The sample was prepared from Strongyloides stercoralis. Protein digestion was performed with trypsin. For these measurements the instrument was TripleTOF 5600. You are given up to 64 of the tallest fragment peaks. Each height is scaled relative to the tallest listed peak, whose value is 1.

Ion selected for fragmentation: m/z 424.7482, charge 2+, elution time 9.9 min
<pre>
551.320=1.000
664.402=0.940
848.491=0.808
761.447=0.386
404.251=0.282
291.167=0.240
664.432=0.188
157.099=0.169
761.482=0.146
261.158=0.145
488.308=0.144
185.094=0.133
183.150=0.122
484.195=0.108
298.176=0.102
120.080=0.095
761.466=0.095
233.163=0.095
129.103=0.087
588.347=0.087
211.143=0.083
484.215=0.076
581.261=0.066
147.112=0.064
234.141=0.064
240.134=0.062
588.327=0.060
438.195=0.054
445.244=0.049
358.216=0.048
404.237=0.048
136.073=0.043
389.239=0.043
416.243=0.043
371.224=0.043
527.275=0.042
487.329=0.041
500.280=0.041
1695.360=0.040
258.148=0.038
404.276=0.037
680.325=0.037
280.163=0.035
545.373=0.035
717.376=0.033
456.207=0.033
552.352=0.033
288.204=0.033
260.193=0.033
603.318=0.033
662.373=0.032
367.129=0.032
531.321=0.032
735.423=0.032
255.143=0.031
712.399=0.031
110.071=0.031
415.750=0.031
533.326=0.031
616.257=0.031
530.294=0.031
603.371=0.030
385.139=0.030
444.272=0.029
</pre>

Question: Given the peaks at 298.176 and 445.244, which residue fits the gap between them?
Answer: Gap: 147.068 | Match: phenylalanine (F) | Residue mass: 147.068

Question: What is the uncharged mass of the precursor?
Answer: 847.482 Da, the result of (m/z minus 1.00728) times 2.

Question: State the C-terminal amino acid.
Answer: That is lysine (K).

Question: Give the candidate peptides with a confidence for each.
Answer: SPIFLGSK (high)

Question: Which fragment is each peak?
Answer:
- 147.112: y1
- 291.167: y3
- 404.251: y4
- 551.320: y5
- 664.402: y6
- 761.447: y7
- 185.094: b2
- 298.176: b3
- 445.244: b4
- 129.103: y1-H2O
- 280.163: b3-H2O
- 157.099: a2
- 848.491: prec
- 183.150: internal PI-CO
- 211.143: internal PI
- 233.163: internal IF-CO
- 261.158: internal IF
- 120.080: imm F

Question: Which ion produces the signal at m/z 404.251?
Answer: mz=404.251; ion=y4; description=the last 4 residues (LGSK), charge 1+